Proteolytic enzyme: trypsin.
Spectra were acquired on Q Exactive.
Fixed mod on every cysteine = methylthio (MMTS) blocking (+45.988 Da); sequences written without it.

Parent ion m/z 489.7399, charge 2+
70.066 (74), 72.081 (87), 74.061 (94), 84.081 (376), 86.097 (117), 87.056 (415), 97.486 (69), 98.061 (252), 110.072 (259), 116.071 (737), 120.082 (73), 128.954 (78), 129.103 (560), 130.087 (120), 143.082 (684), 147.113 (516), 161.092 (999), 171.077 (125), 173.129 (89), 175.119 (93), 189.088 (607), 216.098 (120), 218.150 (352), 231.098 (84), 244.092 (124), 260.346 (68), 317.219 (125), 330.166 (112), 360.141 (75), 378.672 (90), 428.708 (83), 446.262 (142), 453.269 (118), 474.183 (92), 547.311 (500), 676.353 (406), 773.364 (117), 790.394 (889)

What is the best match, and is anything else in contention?
1. STNETEVAK (confidence 0.99)

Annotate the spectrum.
72.081 -> imm. V | 74.061 -> imm. T | 84.081 -> imm. K-NH3 | 87.056 -> imm. N | 129.103 -> y1-H2O | 130.087 -> y1-NH3 | 147.113 -> y1 | 161.092 -> a2 | 171.077 -> b2-H2O | 189.088 -> b2 | 216.098 -> int. TN | 218.150 -> y2 | 231.098 -> int. ET | 244.092 -> int. NE | 317.219 -> y3 | 330.166 -> y6-NH3^2 | 360.141 -> int. ETE | 446.262 -> y4 | 474.183 -> int. NETE | 547.311 -> y5 | 676.353 -> y6 | 773.364 -> y7-NH3 | 790.394 -> y7

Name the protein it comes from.
Glucose-6-phosphate isomerase (PGI1, P12709), residues 256 to 264.

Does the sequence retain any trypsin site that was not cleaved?
The peptide contains none.

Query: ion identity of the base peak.
m/z 161.092 represents a2, namely the first 2 residues (ST), charge 1+, minus CO.

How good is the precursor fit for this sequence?
Calculated m/z: 489.7406; error: -1.3 ppm.